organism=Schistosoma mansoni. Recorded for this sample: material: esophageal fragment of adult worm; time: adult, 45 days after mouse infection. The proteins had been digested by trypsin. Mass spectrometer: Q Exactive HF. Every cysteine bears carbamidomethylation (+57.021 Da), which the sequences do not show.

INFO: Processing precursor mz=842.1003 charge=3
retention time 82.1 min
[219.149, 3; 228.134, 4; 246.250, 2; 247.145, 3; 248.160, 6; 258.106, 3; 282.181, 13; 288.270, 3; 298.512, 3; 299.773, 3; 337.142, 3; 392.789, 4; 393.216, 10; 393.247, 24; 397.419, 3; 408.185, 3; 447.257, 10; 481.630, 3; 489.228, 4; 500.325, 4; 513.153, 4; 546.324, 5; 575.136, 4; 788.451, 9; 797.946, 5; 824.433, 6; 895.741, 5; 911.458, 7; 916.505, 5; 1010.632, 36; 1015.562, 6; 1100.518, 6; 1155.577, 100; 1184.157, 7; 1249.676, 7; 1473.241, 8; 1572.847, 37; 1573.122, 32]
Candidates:
#1 AVESYDGVVQNISFVQEIVAQTK (confidence 0.90)
PTMs: none | Monoisotopic mass: 2523.2857 Da | Precursor mass error: -2.6 ppm | Bonds covered: 6 of 22 | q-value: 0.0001 | Protein's organism: Schistosoma mansoni
Fragment matches: 248.160 y2, 447.257 y4, 546.324 y5, 788.451 y7, 916.505 y8, 1249.676 y11